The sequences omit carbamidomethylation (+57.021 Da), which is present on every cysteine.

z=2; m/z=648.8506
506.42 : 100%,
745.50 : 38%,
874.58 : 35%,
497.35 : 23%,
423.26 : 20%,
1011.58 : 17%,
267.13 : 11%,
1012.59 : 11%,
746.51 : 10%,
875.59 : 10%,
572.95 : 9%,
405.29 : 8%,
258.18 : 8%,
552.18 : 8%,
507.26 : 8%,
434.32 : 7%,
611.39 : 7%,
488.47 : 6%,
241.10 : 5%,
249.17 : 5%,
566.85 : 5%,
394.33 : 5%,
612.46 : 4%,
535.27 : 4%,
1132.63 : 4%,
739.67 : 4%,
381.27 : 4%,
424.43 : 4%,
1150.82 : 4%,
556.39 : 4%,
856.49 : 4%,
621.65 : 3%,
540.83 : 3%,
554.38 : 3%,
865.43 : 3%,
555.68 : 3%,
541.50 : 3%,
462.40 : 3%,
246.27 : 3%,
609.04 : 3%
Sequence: WVHETPISTVK
P(correct): 99%
Monoisotopic mass: 1295.6874 Da
Mass error: -0.6 ppm
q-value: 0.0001
Protein match: Epididymal secretory glutathione peroxidase (GPX5, O18994)
Neutral mass: 1295.687 Da
Order not shown by the fragments: W1-V2, T5-I7, S8-T9, V10-K11
Peak labels: y9^2 506.42, y7 745.50, y8 874.58, y9-18^2 497.35, b3 423.26, y9 1011.58, y9 isotope 1012.59, y7 isotope 746.51, y8 isotope 875.59, b3-18 405.29, a2 258.18, b4 552.18, y4 434.32, b4-17 535.27, b10-18 1132.63, b3 isotope 424.43, y8-18 856.49, y2 246.27

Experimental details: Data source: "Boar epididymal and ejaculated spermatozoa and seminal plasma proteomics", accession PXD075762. The sample was prepared from Sus scrofa domesticus. Recorded for this sample: strain: Pietrain; material: epididymal spermatozoa; health: mature fertile; fraction: gel band 14; extract: SDS extraction, SDS-PAGE in-gel tryptic digest. The digesting enzyme was trypsin. The fragmentation method was CID, and the measurements were made on LTQ Orbitrap Velos. MS2 resolution: low (0.5 m/z tolerance).